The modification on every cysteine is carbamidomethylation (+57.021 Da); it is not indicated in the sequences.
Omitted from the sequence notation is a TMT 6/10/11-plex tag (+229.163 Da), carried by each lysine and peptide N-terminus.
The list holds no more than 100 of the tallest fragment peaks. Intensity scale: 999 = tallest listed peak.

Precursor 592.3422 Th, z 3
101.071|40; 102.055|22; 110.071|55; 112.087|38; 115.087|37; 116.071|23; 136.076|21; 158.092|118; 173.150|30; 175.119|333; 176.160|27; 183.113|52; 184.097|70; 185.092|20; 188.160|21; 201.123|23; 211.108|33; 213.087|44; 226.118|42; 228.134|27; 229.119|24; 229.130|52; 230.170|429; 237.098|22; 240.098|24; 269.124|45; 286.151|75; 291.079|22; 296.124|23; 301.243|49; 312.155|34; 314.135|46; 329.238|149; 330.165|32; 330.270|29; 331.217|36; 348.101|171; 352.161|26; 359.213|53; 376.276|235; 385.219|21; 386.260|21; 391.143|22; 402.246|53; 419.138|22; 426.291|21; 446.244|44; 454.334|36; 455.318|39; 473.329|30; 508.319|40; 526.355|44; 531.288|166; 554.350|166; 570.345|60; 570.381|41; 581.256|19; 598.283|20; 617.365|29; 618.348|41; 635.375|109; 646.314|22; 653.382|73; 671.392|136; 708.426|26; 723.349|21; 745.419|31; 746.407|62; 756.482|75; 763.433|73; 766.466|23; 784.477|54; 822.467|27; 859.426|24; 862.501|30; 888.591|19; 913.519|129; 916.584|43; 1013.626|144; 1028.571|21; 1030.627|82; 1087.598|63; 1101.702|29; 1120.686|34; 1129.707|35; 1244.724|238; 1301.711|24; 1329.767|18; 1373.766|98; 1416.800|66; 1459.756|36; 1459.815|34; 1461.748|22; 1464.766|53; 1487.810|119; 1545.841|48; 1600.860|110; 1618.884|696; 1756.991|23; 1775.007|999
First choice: ESLKNVDENIR, confident, 99%
Mods: only the fixed ones
Molecular formula: C70[13C]8H133N19[15N]2O25
Calculated mass: 1773.9991 Da
Precursor error: +3.2 ppm
Bonds covered: 9 of 10
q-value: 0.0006
Protein: Pinin (PNN, Q9H307)
Species: Homo sapiens
Measured neutral mass: 1774.005 Da
Stretches of unproven order: L3-K4
Labelled peaks: immonium E = 102.055, immonium R-NH3 = 112.087, y1-NH3 = 158.092, y1 = 175.119, cleaved tag = 230.170, a1 = 331.217, b1 = 359.213, y3-NH3 = 385.219, y3 = 402.246, b2 = 446.244, y4 = 531.288, y5 = 646.314, y7 = 859.426, a4 = 888.591, b4 = 916.584, b5 = 1030.627, a6 = 1101.702, b6 = 1129.707, b7 = 1244.724, y9 = 1329.767, b8 = 1373.766, y10 = 1416.800, a9 = 1459.815, b9 = 1487.810, precursor = 1775.007

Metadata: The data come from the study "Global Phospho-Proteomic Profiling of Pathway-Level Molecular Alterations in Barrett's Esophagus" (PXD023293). The specimen is from Homo sapiens. Recorded for this sample: material: esophageal biopsy; multiplexed: Barrett's esophagus, paired adjacent normal and non-Barrett's control biopsies. The protease used was trypsin. Source instrument: Q Exactive HF-X. The software merged each recognised isotope cluster into one peak at charge 1.